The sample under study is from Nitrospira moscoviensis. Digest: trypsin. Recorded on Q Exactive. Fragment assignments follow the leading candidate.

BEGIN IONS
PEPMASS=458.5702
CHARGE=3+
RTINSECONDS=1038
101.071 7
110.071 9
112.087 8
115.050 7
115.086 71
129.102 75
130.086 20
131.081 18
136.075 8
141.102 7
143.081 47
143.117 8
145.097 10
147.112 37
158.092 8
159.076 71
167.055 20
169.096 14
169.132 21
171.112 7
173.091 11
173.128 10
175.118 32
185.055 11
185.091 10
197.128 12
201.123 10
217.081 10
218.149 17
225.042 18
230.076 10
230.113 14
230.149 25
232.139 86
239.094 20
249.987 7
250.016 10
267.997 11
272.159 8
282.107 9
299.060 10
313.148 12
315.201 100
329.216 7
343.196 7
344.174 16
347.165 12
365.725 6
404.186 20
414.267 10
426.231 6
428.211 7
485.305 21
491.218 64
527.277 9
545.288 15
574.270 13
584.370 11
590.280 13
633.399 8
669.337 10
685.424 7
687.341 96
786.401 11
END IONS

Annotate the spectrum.
ion	m/z
y1	175.118
y2	232.139
y3	347.165
y4	404.186
y5	491.218
y6	590.280
y7	687.341
y7++	344.174
y8	786.401
b2	143.081
y1-NH3	158.092
a2	115.086
int(GN(deam)G)	230.076
int(TKV)	329.216
immonium R-NH3	112.087

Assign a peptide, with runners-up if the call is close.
{"AATDTKVPVSGN(deam)GR": "99%"}

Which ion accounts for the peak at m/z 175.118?
Ion: y1. m/z: 175.118. Corresponds to the last residue (R), charge 1+.

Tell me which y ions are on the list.
y1, y2, y3, y4, y5, y6, y7 and y8.

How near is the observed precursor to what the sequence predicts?
Computed m/z 458.5722, giving -4.3 ppm error.

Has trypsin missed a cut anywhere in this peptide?
1: after K6.